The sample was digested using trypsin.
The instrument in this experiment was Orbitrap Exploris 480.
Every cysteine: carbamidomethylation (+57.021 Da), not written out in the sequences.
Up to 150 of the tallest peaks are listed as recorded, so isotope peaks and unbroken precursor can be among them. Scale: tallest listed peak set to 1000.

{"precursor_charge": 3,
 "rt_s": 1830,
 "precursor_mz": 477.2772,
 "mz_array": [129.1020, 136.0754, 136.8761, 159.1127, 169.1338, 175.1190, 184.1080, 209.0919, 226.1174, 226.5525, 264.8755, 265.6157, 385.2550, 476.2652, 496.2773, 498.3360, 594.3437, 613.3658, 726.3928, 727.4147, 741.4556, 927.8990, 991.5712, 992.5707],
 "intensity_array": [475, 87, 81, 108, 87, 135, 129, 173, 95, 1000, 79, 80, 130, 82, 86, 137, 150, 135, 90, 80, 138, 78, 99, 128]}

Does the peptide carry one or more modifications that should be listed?
No, none.

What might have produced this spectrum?
NKPVSYKDLPIR, probability 98%

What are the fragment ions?
136.0754: immonium Y, 175.1190: y1, 226.1174: b2-NH3, 385.2550: y3, 496.2773: y8++, 498.3360: y4, 594.3437: y10++, 613.3658: y5, 741.4556: y6, 991.5712: y8

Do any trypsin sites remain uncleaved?
The enzyme failed to cut after K7, giving a count of 1.